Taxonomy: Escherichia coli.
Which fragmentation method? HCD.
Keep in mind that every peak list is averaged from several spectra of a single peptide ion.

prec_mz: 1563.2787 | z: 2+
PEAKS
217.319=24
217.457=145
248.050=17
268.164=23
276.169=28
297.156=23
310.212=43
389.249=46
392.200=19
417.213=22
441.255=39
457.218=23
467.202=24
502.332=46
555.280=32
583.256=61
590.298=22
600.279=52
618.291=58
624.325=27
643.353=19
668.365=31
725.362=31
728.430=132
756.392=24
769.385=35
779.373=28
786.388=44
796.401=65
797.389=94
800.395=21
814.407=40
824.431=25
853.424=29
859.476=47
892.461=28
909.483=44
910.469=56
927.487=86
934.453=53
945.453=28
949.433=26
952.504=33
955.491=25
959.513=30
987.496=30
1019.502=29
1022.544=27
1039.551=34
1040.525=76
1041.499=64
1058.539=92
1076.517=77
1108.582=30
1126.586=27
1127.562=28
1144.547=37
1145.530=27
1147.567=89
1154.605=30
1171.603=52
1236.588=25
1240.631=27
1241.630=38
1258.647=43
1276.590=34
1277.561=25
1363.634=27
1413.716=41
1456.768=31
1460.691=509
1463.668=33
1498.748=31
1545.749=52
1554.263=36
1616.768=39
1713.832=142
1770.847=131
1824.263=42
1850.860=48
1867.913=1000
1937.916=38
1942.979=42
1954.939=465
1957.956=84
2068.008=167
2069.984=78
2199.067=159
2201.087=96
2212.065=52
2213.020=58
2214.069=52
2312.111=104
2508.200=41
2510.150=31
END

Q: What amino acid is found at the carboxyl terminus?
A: R (arginine).

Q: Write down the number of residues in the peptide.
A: 30 amino acid residues.

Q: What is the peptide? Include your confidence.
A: LATMSNPVLMLSPGPGVPSEAGC(cam)MPELLTR (99%)

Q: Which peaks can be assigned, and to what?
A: 276.169 -> y2, 389.249 -> y3, 502.332 -> y4, 728.430 -> y6, 859.476 -> y7, 1019.502 -> y8, 1076.517 -> y9, 1147.567 -> y10, 1276.590 -> y11, 1363.634 -> y12, 1460.691 -> y13, 1616.768 -> y15, 1713.832 -> y16, 1770.847 -> y17, 1867.913 -> y18, 934.453 -> y18++, 1954.939 -> y19, 2068.008 -> y20, 2199.067 -> y21, 2312.111 -> y22, 2508.200 -> y24, 417.213 -> b4, 618.291 -> b6, 814.407 -> b8, 927.487 -> b9, 1058.539 -> b10, 1171.603 -> b11, 1258.647 -> b12, 800.395 -> y15-NH3++, 1850.860 -> y18-NH3, 1937.916 -> y19-NH3, 268.164 -> b3-H2O, 600.279 -> b6-H2O, 796.401 -> b8-H2O, 797.389 -> b8-NH3, 909.483 -> b9-H2O, 910.469 -> b9-NH3, 1040.525 -> b10-H2O, 1041.499 -> b10-NH3, 1154.605 -> b11-NH3, 1240.631 -> b12-H2O, 1241.630 -> b12-NH3, 590.298 -> a6, 1554.263 -> parent-H2O++, 310.212 -> internal PVL, 441.255 -> internal PVLM